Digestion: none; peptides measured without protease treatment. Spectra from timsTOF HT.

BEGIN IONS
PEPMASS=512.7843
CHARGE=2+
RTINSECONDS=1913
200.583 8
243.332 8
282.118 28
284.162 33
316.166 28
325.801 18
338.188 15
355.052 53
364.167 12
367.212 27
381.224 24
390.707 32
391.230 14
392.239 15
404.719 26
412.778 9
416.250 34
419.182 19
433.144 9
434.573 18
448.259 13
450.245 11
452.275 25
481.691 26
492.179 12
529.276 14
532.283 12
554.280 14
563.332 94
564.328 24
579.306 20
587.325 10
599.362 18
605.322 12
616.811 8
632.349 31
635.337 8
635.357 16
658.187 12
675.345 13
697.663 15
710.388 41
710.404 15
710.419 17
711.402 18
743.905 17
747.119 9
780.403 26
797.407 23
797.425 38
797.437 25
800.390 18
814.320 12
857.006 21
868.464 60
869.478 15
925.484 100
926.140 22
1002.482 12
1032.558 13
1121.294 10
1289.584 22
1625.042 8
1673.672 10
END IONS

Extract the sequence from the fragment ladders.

Precursor m/z 512.7843 at 2+ works out to 1023.554 Da neutral mass.

y series, read from the C-terminus, beginning at water plus a proton (19.018):
y ion 450.245: +431.227 = an unread stretch
y ion 563.332: +113.087 = L/I
y ion 710.404: +147.072 = F
y ion 797.425: +87.021 = S
y ion 868.464: +71.039 = A
y ion 925.484: +57.020 = G
From the last y ion up to MH+: 99.08 = V

Together the steps give VGASFL[431.227 Da], with each open stretch written as its mass. Each L may be isoleucine.

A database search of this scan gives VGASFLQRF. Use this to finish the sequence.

431.227 = QRF (calculated 431.228)
Calculated mass 1023.550 Da; observed 1023.554 Da.

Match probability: 0.99
Explained peaks:
y8 925.484
y4 563.332
y7 868.464
y6 797.425
y6-NH3 2+ 390.707
y6-NH3 780.403
y5 710.404
y3 450.245